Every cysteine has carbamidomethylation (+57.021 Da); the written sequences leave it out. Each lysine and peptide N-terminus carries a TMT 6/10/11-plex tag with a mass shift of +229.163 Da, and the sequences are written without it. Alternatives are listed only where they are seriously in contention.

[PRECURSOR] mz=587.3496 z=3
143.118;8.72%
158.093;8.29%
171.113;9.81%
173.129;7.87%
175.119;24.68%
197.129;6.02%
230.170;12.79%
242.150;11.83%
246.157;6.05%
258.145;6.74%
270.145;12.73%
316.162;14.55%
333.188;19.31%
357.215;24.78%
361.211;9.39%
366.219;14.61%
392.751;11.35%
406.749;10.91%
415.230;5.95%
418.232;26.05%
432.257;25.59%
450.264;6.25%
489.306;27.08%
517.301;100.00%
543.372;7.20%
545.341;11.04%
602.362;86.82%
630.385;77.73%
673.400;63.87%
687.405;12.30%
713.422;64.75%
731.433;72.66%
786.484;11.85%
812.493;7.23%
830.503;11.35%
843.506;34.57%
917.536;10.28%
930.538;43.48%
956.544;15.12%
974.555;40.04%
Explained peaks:
- 175.119: y(1) +R
- 246.157: y(2) +A
- 333.188: y(3) +S
- 432.257: y(4) +V
- 545.341: y(5) +L
- 602.362: y(6) +G
- 673.400: y(7) +A
- 786.484: y(8) +L
- 843.506: y(9) +G
- 930.538: y(10) +S
- 361.211: b(1) +M
- 418.232: b(2) +G
- 517.301: b(3) +V
- 630.385: b(4) +I
- 731.433: b(5) +T
- 830.503: b(6) +V
- 917.536: b(7) +S
- 974.555: b(8) +G
- 158.093: y(1)-NH3
- 316.162: y(3)-NH3
- 415.230: y(4)-NH3
- 713.422: b(5)-H2O
- 812.493: b(6)-H2O
- 956.544: b(8)-H2O
- 489.306: a(3)
- 143.118: int GL-CO
- 171.113: int GL
- 242.150: int GLA
- 258.145: int SGL
- 357.215: int VSGL
- 230.170: intact tag
Candidate sequences:
1. MGVITVSGLAGLVSAR | high, 99%
Calculated monoisotopic mass: 1759.0229 Da | Share of listed intensity explained: 91% | Bonds covered: 15 of 15 | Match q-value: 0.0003 | Organism: Homo sapiens | Precursor neutral mass: 1759.027 Da | Residues the ladder does not order: none

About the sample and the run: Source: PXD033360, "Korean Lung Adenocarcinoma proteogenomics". The material is from Homo sapiens. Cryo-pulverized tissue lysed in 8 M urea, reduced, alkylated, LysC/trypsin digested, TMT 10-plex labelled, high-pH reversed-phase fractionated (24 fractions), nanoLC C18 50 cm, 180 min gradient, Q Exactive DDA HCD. Experimental condition: material: lung tissue; clinical group: never-smoker lung adenocarcinoma without EGFR or ALK alteration; extract: tryptic peptides, high-pH reversed-phase fraction, global proteome; fraction: 10. enzyme=trypsin. These are HCD spectra acquired on Q Exactive.